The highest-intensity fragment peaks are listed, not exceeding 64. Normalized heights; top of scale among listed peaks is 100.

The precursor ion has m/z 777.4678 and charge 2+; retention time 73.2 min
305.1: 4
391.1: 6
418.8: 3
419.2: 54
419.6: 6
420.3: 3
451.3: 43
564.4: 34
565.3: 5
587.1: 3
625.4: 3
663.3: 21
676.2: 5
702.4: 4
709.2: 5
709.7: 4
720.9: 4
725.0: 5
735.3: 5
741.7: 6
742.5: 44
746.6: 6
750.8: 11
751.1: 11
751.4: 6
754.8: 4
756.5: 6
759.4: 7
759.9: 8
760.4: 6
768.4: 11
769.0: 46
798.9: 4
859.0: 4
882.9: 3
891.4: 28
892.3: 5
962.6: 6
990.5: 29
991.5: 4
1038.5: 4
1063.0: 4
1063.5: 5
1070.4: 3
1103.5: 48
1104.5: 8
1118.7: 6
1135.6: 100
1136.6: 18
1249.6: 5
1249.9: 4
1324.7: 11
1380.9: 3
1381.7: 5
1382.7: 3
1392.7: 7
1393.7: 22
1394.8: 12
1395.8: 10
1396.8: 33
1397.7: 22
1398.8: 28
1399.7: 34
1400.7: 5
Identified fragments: 451.3 = y1; 564.4 = y2; 1038.5 = y6; 1135.6 = y7; 419.2 = b1; 663.3 = b3; 990.5 = b6; 1103.5 = b7; 1118.7 = y7-NH3; 759.4 = b4-H2O; 391.1 = a1; 891.4 = b5 or y5; 768.4 = precursor-H2O²⁺; 565.3 = y2 iso1; 991.5 = b6 iso1; 1104.5 = b7 iso1; 1136.6 = y7 iso1
Match: (tmtpro)-NPFNNVIK(tmtpro) - 0.99
Modifications: a TMTpro tag on the N-terminus and a TMTpro tag on K8
Chemical formula: C59[13C]14H118N14[15N]4O18
Calculated monoisotopic mass: 1552.9223 Da
Explained intensity: 49%
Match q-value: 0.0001
From protein: Chaperone protein DnaK (dnaK, A0A291QBS4)
Protein positions: 288-295
Protein's organism: Streptomyces formicae

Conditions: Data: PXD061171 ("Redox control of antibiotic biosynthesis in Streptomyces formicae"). Organism: Streptomyces formicae. Digestion protease: trypsin. The instrument was Orbitrap Eclipse, and the fragmentation method was CID. Expect fragment mass errors of up to 0.5 m/z.